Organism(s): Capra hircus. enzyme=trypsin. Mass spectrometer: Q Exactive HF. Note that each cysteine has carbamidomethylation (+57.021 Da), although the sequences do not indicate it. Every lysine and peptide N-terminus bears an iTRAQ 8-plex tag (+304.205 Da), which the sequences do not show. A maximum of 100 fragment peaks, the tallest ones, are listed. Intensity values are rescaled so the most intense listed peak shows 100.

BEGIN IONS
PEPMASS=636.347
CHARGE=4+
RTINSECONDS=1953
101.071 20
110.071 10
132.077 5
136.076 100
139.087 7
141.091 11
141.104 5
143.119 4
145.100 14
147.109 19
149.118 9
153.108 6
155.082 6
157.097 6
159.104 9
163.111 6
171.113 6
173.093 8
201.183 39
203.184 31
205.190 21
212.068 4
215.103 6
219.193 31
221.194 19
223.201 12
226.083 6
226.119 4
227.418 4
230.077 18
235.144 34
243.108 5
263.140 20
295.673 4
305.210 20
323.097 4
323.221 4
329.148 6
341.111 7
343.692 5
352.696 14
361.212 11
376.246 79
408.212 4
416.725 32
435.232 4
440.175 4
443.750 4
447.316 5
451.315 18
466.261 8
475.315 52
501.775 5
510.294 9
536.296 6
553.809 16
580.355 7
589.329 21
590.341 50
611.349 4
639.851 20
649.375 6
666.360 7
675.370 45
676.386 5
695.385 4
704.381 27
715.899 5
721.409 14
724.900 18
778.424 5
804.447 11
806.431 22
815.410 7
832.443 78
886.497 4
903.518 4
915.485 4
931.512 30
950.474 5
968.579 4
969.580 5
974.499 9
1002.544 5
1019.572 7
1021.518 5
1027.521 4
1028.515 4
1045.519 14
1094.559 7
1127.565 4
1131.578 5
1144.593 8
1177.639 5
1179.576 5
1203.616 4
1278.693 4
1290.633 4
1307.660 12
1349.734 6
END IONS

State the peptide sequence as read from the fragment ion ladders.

The uncharged mass of the precursor at m/z 636.347 (4+) is 2541.359 Da.

Start at 19.018 (water plus a proton) and follow the y series from the C-terminus:
y1 451.315: +432.297 = K(+304.21)
y2 580.355: +129.040 = E
y3 695.385: +115.030 = D
y ion 1019.572: +324.187 = a gap, not read here
y ion 1177.639: +158.067 = a gap consistent with A + S, or G + T
y ion 1278.693: +101.054 = T
y ion 1349.734: +71.041 = A
From the final y ion to the whole peptide (MH+): 1192.63 = a gap, not read here

Reading from the N-terminal end, the b series starts at a proton (1.007):
b1 376.246: +375.239 = A with the terminal +304.21
b2 475.315: +99.069 = V
b3 590.341: +115.026 = D
b4 704.381: +114.040 = N
b5 832.443: +128.062 = Q
b6 931.512: +99.069 = V
b7 1094.559: +163.047 = Y

Across the two ladders, b 1094.559 to the complement of y 1349.734: 99.08 = V

From these steps alone: AVDNQVYVAT[158.067][324.187]DEK.

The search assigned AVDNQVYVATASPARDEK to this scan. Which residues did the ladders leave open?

AS accounts for the 158.067 gap (calc. 158.069).
PAR accounts for the 324.187 gap (calc. 324.191).
Its calculated mass is 2541.365 Da, and the precursor gives 2541.359.

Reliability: 99%
Fragment matches: 136.076 imm(Y) | 376.246 b1 | 832.443 b5 | 475.315 b2 | 590.341 b3 | 675.370 y10^2 | 235.144 internal VY-28 | 931.512 b6 | 704.381 b4 | 806.431 y12^2 | 589.329 y8^2 | 101.071 imm(Q) | 639.851 y9^2 | 263.140 internal VY | 305.210 whole tag | 724.900 y11^2 | 230.077 internal DN | 451.315 y1 | 553.809 y7^2 | 804.447 a5 | 510.294 y6^2 | 173.093 internal AT | 1094.559 b7 | 815.410 b5-17 | 1019.572 y6 | 580.355 y2 | 666.360 y10-18^2 | 1349.734 y10 | 171.113 internal VA | 215.103 internal VD | 155.082 internal AT-18 | 501.775 y6-17^2 | 447.316 a2 | 1002.544 y6-17 | 715.899 y11-18^2 | 676.386 a4 | 243.108 internal NQ | 1177.639 y8 | 903.518 a6 | 1278.693 y9 | 915.485 b15-18^2 | 695.385 y3